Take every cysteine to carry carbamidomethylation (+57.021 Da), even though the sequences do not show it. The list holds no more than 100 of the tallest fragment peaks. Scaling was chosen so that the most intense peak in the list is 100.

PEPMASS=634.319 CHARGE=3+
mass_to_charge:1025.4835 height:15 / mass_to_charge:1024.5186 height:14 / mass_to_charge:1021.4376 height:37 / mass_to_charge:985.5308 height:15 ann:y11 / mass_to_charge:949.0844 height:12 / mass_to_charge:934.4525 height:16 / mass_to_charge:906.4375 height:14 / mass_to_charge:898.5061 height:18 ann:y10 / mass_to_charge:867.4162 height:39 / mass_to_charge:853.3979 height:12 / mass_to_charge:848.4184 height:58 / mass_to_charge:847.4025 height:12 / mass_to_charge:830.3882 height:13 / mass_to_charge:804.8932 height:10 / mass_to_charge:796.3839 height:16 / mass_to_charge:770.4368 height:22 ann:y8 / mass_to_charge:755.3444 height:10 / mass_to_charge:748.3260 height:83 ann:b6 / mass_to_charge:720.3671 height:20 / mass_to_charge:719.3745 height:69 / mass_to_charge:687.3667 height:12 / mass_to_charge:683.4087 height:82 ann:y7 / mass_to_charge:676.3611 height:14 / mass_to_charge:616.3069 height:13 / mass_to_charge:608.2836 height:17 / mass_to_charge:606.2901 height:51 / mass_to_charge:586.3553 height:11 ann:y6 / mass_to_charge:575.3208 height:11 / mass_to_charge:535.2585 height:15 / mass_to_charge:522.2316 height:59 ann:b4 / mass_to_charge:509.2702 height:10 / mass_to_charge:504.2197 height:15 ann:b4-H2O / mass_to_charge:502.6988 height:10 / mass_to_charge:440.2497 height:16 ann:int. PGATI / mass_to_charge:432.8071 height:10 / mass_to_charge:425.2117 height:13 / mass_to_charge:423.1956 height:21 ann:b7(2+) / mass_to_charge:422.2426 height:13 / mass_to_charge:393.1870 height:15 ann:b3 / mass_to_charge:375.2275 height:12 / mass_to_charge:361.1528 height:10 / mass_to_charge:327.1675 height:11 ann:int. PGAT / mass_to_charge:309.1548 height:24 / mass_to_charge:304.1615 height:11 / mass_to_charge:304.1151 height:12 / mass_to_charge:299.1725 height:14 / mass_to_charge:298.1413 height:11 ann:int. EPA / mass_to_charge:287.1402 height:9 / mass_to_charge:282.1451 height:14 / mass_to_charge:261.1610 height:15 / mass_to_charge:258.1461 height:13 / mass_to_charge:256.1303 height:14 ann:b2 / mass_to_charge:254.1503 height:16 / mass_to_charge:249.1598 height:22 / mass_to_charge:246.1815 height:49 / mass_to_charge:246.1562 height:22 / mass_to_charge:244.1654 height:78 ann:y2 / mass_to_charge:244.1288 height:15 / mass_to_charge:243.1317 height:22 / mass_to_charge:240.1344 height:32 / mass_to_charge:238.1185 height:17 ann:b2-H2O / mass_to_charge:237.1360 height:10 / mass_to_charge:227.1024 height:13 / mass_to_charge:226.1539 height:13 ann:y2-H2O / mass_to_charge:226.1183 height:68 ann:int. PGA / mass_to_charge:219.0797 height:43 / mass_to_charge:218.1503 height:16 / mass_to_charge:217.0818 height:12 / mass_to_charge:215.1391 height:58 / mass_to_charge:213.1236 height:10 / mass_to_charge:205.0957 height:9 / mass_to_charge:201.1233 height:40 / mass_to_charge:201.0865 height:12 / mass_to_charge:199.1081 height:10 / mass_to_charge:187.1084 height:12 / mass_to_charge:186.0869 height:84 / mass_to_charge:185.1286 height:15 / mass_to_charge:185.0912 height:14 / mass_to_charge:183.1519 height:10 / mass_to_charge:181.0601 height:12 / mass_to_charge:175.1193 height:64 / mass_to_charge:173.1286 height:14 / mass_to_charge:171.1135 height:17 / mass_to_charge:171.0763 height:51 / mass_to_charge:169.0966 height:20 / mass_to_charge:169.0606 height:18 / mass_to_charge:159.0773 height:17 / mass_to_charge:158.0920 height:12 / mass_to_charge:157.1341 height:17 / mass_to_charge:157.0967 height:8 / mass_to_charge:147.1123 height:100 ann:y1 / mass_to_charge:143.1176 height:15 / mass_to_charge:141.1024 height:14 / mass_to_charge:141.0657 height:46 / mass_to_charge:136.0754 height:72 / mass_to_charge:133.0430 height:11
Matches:
- [Acetyl]-VNHEPEPASGASPGATIPK (confidence 90%)
Mods: acetylation on the N-terminus | Molecular formula: C82H129N23O29 | Calculated monoisotopic mass: 1899.9327 Da | Share of listed intensity explained: 29% | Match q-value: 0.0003 | Organism: Mus musculus

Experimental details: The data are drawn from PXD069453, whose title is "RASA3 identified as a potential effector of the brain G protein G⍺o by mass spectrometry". The sample was obtained from Mus musculus. Conditions of this sample: material: whole brain lysate immunoprecipitate; treatment: control IgG IP; extract: gel plug in-gel tryptic digest. The protein sample was treated with trypsin for digestion. These are HCD spectra acquired on Q Exactive Plus.